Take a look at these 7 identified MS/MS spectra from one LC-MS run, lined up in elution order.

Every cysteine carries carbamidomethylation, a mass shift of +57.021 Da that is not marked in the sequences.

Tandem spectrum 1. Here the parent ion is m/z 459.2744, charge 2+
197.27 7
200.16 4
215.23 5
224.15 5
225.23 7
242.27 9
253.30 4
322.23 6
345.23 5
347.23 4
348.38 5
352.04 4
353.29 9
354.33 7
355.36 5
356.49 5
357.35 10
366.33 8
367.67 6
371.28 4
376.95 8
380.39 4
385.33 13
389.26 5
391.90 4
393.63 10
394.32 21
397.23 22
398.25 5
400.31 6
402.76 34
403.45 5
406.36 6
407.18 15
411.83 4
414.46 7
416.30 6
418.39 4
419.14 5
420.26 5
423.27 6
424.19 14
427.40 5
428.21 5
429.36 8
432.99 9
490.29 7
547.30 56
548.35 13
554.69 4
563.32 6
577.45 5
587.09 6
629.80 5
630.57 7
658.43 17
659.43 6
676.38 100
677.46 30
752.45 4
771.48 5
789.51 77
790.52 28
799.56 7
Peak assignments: 224.15 [b2-18], 225.23 [b2-17], 242.27 [b2], 353.29 [b3-18], 389.26 [y3], 428.21 [b4], 490.29 [y4], 547.30 [y5], 548.35 [y5 isotope], 658.43 [y6-18], 676.38 [y6], 677.46 [y6 isotope], 771.48 [y7-18], 789.51 [y7], 790.52 [y7 isotope]
Interpretation: KLEGTTRL
How sure: 0.99

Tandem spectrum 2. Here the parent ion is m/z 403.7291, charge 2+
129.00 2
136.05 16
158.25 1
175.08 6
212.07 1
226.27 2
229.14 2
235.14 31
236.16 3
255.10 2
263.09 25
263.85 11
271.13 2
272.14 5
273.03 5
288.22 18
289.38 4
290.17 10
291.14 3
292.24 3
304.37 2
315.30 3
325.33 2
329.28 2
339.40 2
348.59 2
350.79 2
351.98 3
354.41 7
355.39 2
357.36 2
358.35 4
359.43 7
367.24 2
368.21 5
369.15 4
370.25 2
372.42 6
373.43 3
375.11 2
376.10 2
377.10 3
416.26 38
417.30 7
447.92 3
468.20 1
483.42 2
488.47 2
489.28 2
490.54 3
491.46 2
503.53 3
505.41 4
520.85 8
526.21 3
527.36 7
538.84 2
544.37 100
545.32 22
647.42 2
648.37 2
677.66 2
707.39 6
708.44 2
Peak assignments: 136.05 [imm(Y)], 175.08 [y1], 235.14 [a2], 263.09 [b2], 271.13 [y2-17], 288.22 [y2], 416.26 [y4], 417.30 [y4 isotope], 527.36 [y5-17], 544.37 [y5], 545.32 [y5 isotope], 707.39 [y6], 708.44 [y6 isotope]
Interpretation: VYQGAIR
How sure: 0.99

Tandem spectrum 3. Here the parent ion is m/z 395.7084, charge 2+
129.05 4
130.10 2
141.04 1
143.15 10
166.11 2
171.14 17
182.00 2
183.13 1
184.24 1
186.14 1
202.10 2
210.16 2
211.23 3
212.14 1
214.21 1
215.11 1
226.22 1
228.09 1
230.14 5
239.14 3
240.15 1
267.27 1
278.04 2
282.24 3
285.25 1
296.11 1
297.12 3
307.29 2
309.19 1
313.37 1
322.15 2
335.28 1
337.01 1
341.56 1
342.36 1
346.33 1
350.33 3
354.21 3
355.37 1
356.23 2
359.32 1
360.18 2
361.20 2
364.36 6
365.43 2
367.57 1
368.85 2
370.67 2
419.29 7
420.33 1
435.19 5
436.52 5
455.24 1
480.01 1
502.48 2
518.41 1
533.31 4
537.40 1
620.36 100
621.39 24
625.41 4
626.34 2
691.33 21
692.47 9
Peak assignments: 143.15 [a2], 166.11 [y1], 171.14 [b2], 210.16 [b3-18], 282.24 [y5^2+], 435.19 [y4], 620.36 [y6], 621.39 [y6 isotope], 625.41 [b7], 626.34 [b7 isotope], 691.33 [y7], 692.47 [y7 isotope]
Interpretation: VAGKPGDF
How sure: 0.99

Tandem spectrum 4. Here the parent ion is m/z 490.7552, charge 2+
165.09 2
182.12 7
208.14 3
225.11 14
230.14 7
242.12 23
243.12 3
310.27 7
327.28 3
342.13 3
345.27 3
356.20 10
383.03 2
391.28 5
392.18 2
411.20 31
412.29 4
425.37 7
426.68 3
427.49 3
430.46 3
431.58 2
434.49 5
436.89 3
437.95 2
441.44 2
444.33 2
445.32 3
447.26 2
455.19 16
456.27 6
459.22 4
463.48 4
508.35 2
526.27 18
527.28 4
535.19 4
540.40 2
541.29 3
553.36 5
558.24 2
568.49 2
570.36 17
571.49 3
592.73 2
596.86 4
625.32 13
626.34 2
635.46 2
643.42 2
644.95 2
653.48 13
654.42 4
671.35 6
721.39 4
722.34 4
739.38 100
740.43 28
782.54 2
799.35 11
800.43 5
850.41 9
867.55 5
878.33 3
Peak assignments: 182.12 [y1], 225.11 [b2-17], 242.12 [b2], 310.27 [y2], 356.20 [b3], 411.20 [y3], 412.29 [y3 isotope], 455.19 [b4], 456.27 [b4 isotope], 508.35 [y4-18], 526.27 [y4], 527.28 [y4 isotope], 553.36 [b5-17], 570.36 [b5], 571.49 [b5 isotope], 625.32 [y5], 626.34 [y5 isotope], 653.48 [b6-18], 671.35 [b6], 721.39 [y6-18], 739.38 [y6], 740.43 [y6 isotope], 799.35 [b7], 800.43 [b7 isotope], 850.41 [y7-17]
Interpretation: IQNVDTKY
How sure: 0.99

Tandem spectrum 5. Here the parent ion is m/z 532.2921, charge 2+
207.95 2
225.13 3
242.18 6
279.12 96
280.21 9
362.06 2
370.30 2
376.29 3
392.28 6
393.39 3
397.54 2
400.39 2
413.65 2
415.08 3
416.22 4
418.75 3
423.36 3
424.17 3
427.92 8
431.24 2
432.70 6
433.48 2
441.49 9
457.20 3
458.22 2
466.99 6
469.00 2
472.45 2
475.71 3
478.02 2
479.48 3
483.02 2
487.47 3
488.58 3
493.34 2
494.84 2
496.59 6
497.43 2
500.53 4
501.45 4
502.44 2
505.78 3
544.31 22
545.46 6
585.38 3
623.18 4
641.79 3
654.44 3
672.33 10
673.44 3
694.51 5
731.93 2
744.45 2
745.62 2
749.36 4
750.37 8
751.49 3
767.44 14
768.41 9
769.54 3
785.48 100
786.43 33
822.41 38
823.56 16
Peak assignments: 225.13 [b2-17], 242.18 [b2], 279.12 [y2], 370.30 [b3], 392.28 [y3], 423.36 [b4-18], 441.49 [b4], 585.38 [b6], 654.44 [b7-18], 672.33 [b7], 673.44 [b7 isotope], 767.44 [b8-18], 785.48 [b8], 786.43 [b8 isotope], 822.41 [y8], 823.56 [y8 isotope]
Interpretation: LQKASGSLPY
How sure: 0.99

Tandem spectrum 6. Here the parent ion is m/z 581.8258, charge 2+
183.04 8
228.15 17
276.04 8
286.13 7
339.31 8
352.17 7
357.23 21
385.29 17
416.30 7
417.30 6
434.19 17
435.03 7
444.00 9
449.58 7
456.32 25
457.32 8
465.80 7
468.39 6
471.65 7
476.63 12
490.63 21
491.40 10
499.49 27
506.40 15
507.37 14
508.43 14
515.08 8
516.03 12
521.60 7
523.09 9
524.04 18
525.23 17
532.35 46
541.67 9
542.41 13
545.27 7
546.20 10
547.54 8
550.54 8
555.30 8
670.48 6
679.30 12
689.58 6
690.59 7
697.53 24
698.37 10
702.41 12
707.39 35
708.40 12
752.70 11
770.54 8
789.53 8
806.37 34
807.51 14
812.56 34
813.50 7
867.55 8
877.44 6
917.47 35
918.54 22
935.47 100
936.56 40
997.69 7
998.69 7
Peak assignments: 228.15 [b2], 339.31 [b3-18], 357.23 [b3], 456.32 [b4], 457.32 [b4 isotope], 468.39 [y8^2+], 499.49 [b9^2+], 532.35 [y9^2+], 697.53 [b6], 698.37 [b6 isotope], 707.39 [y6], 708.40 [y6 isotope], 806.37 [y7], 807.51 [y7 isotope], 812.56 [b7], 813.50 [b7 isotope], 935.47 [y8], 936.56 [y8 isotope], 997.69 [b9]
Interpretation: VKEVKIDGQF
How sure: 0.99

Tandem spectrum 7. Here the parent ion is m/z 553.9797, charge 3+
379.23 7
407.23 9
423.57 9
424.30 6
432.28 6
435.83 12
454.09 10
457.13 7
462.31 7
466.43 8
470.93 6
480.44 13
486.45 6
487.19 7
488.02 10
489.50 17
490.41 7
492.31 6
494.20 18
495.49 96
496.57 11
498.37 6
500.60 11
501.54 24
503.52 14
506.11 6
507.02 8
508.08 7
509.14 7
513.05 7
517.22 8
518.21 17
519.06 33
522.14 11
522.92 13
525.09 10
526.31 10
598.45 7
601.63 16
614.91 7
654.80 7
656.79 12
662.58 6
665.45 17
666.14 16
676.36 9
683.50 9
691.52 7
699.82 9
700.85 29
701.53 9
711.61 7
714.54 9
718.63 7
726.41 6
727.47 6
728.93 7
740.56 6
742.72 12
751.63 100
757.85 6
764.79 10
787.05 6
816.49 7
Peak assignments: 432.28 [y4], 480.44 [y9^2+], 495.49 [y14-18^3+], 601.63 [y11^2+], 665.45 [y12^2+], 700.85 [y13^2+], 751.63 [y14^2+], 787.05 [y15^2+]
Interpretation: SATAQEIIKSQAIATK
How sure: 0.99

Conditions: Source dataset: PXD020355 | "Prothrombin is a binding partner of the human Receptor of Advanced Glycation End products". Material from Homo sapiens was analysed. Conditions of this sample: material: plasma; extract: pull-down eluate, SDS-PAGE gel band, trypsin and chymotrypsin in-gel digest; fraction: gel spot 35. Digestion enzyme: chymotrypsin. Note that the data were acquired on LTQ Orbitrap with CID fragmentation. MS2 resolution: low (0.5 m/z tolerance).